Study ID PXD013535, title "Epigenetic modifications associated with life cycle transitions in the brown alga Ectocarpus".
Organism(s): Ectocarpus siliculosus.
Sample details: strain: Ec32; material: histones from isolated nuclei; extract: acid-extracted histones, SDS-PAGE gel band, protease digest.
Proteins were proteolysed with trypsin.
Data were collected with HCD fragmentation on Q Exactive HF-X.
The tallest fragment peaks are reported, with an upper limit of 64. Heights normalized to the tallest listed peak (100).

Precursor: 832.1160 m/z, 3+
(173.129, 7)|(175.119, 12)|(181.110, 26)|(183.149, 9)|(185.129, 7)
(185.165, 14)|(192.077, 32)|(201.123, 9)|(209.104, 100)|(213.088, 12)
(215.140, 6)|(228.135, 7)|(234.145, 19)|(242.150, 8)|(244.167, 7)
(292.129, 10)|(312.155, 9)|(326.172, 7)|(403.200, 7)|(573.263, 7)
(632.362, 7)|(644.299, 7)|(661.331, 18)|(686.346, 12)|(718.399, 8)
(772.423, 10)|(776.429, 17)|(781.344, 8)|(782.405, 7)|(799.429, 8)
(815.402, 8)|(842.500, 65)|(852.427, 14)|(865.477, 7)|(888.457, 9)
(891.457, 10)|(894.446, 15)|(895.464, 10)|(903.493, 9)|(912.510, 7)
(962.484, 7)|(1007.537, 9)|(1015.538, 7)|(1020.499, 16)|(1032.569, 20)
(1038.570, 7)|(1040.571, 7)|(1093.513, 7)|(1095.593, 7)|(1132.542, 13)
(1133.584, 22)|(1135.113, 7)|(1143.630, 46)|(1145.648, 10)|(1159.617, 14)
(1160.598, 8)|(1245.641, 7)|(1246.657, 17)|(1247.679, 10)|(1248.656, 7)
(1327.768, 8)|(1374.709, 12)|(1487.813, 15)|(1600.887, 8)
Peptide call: AHPDVFNLLLQILEDGRLTDSK
Confidence: 99%
Modified residues: none
Molecular formula: C111H180N30O35
Monoisotopic mass: 2493.3227 Da
Mass error: +1.4 ppm
Stretches of unproven order: A1-H2, P3-L8, R17-D20, S21-K22
Identified fragments:
m/z 181.110: a2
m/z 209.104: b2
m/z 213.088: internal PD
m/z 215.140: internal LT
m/z 228.135: internal NL
m/z 234.145: y2
m/z 242.150: internal LQ
m/z 312.155: internal PDV
m/z 776.429: y7
m/z 888.457: b16++
m/z 891.457: y8
m/z 894.446: b8
m/z 1007.537: b9
m/z 1020.499: y9
m/z 1133.584: y10
m/z 1135.113: y20-NH3++
m/z 1143.630: y20++
m/z 1246.657: y11
m/z 1247.679: precursor++
m/z 1248.656: b11
m/z 1374.709: y12
m/z 1487.813: y13
m/z 1600.887: y14